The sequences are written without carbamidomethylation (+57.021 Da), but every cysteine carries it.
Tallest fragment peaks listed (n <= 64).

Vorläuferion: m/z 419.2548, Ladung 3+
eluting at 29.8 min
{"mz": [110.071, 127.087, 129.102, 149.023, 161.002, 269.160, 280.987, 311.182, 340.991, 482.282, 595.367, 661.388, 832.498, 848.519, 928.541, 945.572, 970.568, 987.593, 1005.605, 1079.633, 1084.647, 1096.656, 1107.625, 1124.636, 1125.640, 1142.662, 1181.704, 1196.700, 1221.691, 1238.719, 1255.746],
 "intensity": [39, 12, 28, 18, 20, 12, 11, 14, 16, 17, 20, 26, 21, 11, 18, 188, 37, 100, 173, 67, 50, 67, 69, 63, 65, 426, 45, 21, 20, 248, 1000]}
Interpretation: GPRPPRLGRHL, 99%
Modifications: none
Chemical formula: C55H94N22O12
Precursor mass error: +0.3 ppm
Share of listed intensity explained: 57%
Source protein: Zinc finger protein 580 (ZNF580, Q9UK33)
Species: Homo sapiens
Explained peaks: 269.160 y(2) | 482.282 y(4) | 595.367 y(5) | 848.519 y(7) | 945.572 y(8) | 311.182 b(3) | 661.388 b(6) | 987.593 b(9) | 928.541 y(8)-NH3 | 1084.647 y(9)-NH3 | 1181.704 y(10)-NH3 | 970.568 b(9)-NH3 | 1107.625 b(10)-NH3 | 127.087 a(2) | 1255.746 p | 110.071 H immonium

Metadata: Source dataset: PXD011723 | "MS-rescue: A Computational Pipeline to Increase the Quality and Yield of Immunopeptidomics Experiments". The sample originates from Homo sapiens. Recorded for this sample: strain: Jurkat; material: cells; health: T-cell acute lymphoblastic leukemia; treatment: lysis with Triton X-100; dose: 0.113% (w/v); detergent concentration: high relative to critical micelle concentration; extract: HLA class I immunoprecipitation (W6/32); fraction: pooled odd fractions. Measurement was carried out with no protease digestion. The instrument was Orbitrap Fusion Lumos.